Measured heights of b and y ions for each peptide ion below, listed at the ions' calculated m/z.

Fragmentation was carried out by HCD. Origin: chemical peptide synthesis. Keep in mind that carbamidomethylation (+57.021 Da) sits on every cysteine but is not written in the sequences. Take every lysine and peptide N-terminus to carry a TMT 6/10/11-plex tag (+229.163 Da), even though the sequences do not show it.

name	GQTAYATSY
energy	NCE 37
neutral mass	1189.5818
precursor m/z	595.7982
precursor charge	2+
#mz int annotation
182.081 280 y1
269.113 190 y2
287.192 20 b1
415.250 80 b2
516.298 280 b3
587.335 999 b4
750.398 669 b5
821.435 340 b6
922.483 70 b7

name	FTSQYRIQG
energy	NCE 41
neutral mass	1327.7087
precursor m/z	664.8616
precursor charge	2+
#mz int annotation
204.098 160 y2
317.182 80 y3
377.239 450 b1
426.222 20 y7(2+)
473.283 140 y4
478.286 430 b2
506.774 270 b6(2+)
565.318 569 b3
627.346 40 b8(2+)
636.346 240 y5
693.377 999 b4
764.405 80 y6
851.437 220 y7
856.440 330 b5
952.485 340 y8

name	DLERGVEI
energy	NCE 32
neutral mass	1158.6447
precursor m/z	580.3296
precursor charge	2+
#mz int annotation
132.102 100 y1
261.145 50 y2
345.197 320 b1
372.216 440 b4(2+)
400.727 80 b5(2+)
450.261 170 b6(2+)
458.281 100 b2
514.782 999 b7(2+)
573.336 240 y5
587.324 270 b3
702.378 90 y6
815.462 330 y7

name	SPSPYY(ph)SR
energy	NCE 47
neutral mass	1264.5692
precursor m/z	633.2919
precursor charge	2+
#mz int annotation
175.119 919 y1
262.151 250 y2
317.202 879 b1
383.152 70 y5(2+)
414.255 50 b2
501.287 999 b3
668.244 110 y4
761.403 220 b5
765.297 470 y5
852.329 140 y6
949.382 310 y7